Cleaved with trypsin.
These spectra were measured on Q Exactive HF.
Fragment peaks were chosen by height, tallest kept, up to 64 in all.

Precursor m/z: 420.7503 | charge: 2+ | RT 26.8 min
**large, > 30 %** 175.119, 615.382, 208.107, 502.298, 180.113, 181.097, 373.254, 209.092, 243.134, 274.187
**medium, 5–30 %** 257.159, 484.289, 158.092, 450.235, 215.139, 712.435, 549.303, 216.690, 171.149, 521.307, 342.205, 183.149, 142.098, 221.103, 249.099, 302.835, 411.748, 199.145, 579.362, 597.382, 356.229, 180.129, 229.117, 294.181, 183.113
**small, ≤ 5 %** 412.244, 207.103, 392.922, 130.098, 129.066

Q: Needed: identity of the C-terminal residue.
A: Arginine, written R.

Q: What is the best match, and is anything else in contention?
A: QPLEVVR (99%)

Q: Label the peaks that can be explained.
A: y1 175.119, y2 274.187, y3 373.254, y4 502.298, y5 615.382, y6 712.435, y1-NH3 158.092, y2-NH3 257.159, y3-NH3 356.229, y4-H2O 484.289, b2-H2O 208.107, b2-NH3 209.092, b4-H2O 450.235, b5-H2O 549.303, parent-H2O^2 411.748, internal VV-CO 171.149, internal VV 199.145, internal LE-CO 215.139, internal EV 229.117, internal LE 243.134, internal LEV 342.205

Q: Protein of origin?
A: Glutamate--tRNA ligase (gltX, B4EZQ7, Proteus mirabilis), residues 387 to 393.

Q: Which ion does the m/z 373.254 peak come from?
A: Peak m/z 373.254 -> y3: the last 3 residues (VVR), charge 1+.

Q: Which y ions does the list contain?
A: y1, y2, y3, y4, y5 and y6.

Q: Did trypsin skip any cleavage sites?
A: Zero.